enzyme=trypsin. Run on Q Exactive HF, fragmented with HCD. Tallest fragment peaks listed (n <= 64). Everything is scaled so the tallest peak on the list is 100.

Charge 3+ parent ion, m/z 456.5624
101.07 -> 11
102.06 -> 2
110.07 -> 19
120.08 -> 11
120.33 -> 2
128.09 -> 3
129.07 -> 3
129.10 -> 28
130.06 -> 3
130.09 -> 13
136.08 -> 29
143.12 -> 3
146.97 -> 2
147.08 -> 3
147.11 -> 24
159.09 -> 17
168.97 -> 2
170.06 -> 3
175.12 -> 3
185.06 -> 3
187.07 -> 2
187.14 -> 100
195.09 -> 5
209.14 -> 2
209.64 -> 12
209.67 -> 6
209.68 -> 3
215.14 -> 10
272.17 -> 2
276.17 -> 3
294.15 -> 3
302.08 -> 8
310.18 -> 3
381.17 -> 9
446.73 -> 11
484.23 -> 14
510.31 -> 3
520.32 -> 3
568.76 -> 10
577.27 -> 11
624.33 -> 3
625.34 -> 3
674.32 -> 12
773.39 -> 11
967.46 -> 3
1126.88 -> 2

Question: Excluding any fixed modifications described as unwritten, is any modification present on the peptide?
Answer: None.

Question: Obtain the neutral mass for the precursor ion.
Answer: 1366.665 Da. Working: subtract the proton mass 1.00728 from the m/z, then multiply by 3.

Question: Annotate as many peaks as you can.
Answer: 110.07 (Imm-H) | 129.10 (y1-H2O) | 130.09 (y1-NH3) | 136.08 (Imm-Y) | 147.08 (y2-NH3 2+) | 147.11 (y1) | 159.09 (Imm-W) | 187.14 (a2) | 195.09 (GH internal) | 215.14 (b2) | 310.18 (y2) | 381.17 (WGH internal) | 484.23 (y8 2+) | 568.76 (y9-NH3 2+) | 577.27 (y9 2+) | 674.32 (y5) | 773.39 (y6) | 967.46 (y8)

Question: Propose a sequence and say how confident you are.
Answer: TLWGHVSNYYK
Probability: 0.99

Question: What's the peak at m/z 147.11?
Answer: The peak at m/z 147.11 belongs to y1, i.e. the last residue (K), charge 1+.

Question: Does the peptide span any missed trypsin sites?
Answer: The peptide contains none.

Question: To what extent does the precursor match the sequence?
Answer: -1.2 ppm, based on a calculated m/z of 456.5629.